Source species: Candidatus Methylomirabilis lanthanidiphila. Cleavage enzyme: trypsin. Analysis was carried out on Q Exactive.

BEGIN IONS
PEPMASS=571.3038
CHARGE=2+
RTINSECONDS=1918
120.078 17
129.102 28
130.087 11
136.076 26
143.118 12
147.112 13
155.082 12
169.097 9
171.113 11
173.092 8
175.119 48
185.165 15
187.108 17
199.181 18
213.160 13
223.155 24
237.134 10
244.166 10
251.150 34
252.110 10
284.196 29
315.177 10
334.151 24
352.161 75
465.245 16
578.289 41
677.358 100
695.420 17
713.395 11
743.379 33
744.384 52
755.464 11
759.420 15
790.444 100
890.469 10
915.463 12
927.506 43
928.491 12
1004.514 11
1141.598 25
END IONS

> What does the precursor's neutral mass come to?
With 1.00728 as the proton mass, (m/z − 1.00728) × 2 = 1140.593 Da.

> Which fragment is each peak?
y1 = 175.119, y5 = 578.289, y6 = 677.358, y7 = 790.444, y8 = 927.506, b3 = 352.161, b4 = 465.245, b3-H2O = 334.151, a2 = 187.108, parent = 1141.598, int. LV-CO = 185.165, int. LV = 213.160, int. HL-CO = 223.155, int. VH = 237.134, int. HL = 251.150

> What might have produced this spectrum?
DVHLVTNSTR
Reliability: 0.99

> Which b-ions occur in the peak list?
b3 and b4.

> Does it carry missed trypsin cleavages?
None present.

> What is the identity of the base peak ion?
Ion y7 is the peak at m/z 790.444: the last 7 residues (LVTNSTR), charge 1+.

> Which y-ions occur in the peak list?
y1, y5, y6, y7 and y8.